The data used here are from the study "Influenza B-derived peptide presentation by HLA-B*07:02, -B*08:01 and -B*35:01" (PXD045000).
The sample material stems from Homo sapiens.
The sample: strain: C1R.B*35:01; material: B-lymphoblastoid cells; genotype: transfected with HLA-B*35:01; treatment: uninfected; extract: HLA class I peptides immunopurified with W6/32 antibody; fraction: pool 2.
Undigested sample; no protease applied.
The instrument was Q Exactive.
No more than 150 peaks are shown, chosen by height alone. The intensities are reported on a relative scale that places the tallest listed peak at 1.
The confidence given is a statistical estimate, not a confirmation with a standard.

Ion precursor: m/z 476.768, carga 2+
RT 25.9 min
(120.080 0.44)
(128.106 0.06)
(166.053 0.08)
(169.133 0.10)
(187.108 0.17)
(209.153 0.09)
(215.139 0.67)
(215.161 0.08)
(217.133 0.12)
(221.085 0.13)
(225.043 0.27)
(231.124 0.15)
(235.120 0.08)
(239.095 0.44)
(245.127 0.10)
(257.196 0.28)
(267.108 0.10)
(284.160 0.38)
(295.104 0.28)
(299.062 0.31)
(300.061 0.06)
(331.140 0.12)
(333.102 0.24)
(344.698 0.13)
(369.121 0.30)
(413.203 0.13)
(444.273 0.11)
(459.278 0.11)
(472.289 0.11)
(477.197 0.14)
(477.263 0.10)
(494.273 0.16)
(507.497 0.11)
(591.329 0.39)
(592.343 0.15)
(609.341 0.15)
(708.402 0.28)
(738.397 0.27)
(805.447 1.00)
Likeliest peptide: FPVKHEPV (98%)
Modified residues: none
Chemical formula: C46H69N11O11
Theoretical neutral mass: 951.5178 Da
Protein's organism: Homo sapiens
Order taken from the database: V3-K4, P7-V8
Ion assignments: y7 = 805.447; y2 = 215.139; Imm-F = 120.080; b5-H2O = 591.329; y6 = 708.402; b6 = 738.397; internal VKHE = 494.273; b5 = 609.341; a2 = 217.133; b4 = 472.289; internal HE = 267.108; b2 = 245.127